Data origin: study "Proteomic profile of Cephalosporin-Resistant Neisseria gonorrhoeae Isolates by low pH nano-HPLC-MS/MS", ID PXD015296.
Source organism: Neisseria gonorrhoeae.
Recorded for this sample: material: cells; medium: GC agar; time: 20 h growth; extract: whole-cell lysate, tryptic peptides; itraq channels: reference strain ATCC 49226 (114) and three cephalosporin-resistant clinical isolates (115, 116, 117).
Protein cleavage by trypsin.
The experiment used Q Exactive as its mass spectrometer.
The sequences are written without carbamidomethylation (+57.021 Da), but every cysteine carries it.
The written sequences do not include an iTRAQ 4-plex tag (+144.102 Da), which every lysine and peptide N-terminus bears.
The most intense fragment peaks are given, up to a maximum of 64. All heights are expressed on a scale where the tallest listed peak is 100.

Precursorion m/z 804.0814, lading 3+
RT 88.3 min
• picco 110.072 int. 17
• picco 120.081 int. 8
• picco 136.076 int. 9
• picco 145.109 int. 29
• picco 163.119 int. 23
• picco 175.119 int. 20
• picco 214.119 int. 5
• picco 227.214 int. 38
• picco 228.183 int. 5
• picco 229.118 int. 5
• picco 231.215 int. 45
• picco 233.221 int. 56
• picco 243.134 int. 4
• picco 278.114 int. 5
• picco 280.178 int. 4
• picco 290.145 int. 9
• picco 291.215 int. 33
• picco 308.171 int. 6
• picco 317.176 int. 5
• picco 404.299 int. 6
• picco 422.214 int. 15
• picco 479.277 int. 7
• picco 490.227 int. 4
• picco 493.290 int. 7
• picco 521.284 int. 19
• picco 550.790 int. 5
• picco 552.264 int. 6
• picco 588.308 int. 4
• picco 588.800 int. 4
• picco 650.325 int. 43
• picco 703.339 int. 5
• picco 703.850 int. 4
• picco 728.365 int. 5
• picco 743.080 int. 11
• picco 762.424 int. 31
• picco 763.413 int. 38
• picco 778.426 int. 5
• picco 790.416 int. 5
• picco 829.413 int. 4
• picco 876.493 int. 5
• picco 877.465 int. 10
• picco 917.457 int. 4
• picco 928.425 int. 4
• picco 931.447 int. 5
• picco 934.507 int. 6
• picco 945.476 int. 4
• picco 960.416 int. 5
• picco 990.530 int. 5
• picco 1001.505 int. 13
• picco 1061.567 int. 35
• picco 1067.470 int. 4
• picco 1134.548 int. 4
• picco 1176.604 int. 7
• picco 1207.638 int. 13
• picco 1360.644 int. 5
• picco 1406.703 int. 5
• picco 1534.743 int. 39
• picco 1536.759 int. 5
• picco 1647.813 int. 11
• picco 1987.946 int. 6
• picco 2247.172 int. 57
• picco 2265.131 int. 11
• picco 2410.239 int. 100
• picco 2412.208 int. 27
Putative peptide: YNVELIGATEDAIDKAEDR
Confidence: 0.99
Modified residues: only the fixed ones; Chemical formula: C98[13C]6H168N26[15N]2O37; Calculated monoisotopic mass: 2409.2267 Da; Precursor mass error: -1.8 ppm; Explained intensity: 49%; Cleavages seen: 15 of 18; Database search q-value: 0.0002; Precursor neutral mass: 2409.222 Da
Fragment matches:
• picco 110.072 int. 17 ?
• picco 120.081 int. 8 ?
• picco 136.076 int. 9 imm. Y
• picco 145.109 int. 29 whole tag
• picco 163.119 int. 23 ?
• picco 175.119 int. 20 y(1)
• picco 214.119 int. 5 ?
• picco 227.214 int. 38 ?
• picco 228.183 int. 5 ?
• picco 229.118 int. 5 ?
• picco 231.215 int. 45 ?
• picco 233.221 int. 56 ?
• picco 243.134 int. 4 ?
• picco 278.114 int. 5 ?
• picco 280.178 int. 4 a(1)
• picco 290.145 int. 9 y(2)
• picco 291.215 int. 33 ?
• picco 308.171 int. 6 b(1)
• picco 317.176 int. 5 ?
• picco 404.299 int. 6 ?
• picco 422.214 int. 15 b(2)
• picco 479.277 int. 7 ?
• picco 490.227 int. 4 y(4)
• picco 493.290 int. 7 a(3)
• picco 521.284 int. 19 b(3)
• picco 550.790 int. 5 ?
• picco 552.264 int. 6 ?
• picco 588.308 int. 4 internal DKAE
• picco 588.800 int. 4 y(9)++
• picco 650.325 int. 43 b(4)
• picco 703.339 int. 5 ?
• picco 703.850 int. 4 y(11)++
• picco 728.365 int. 5 ?
• picco 743.080 int. 11 ?
• picco 762.424 int. 31 y(5)
• picco 763.413 int. 38 b(5)
• picco 778.426 int. 5 ?
• picco 790.416 int. 5 ?
• picco 829.413 int. 4 ?
• picco 876.493 int. 5 b(6)
• picco 877.465 int. 10 y(6)
• picco 917.457 int. 4 ?
• picco 928.425 int. 4 ?
• picco 931.447 int. 5 ?
• picco 934.507 int. 6 ?
• picco 945.476 int. 4 y(16)++
• picco 960.416 int. 5 ?
• picco 990.530 int. 5 y(7)
• picco 1001.505 int. 13 ?
• picco 1061.567 int. 35 y(8)
• picco 1067.470 int. 4 ?
• picco 1134.548 int. 4 ?
• picco 1176.604 int. 7 y(9)
• picco 1207.638 int. 13 ?
• picco 1360.644 int. 5 ?
• picco 1406.703 int. 5 y(11)
• picco 1534.743 int. 39 y(13)
• picco 1536.759 int. 5 ?
• picco 1647.813 int. 11 y(14)
• picco 1987.946 int. 6 ?
• picco 2247.172 int. 57 ?
• picco 2265.131 int. 11 ?
• picco 2410.239 int. 100 p
• picco 2412.208 int. 27 ?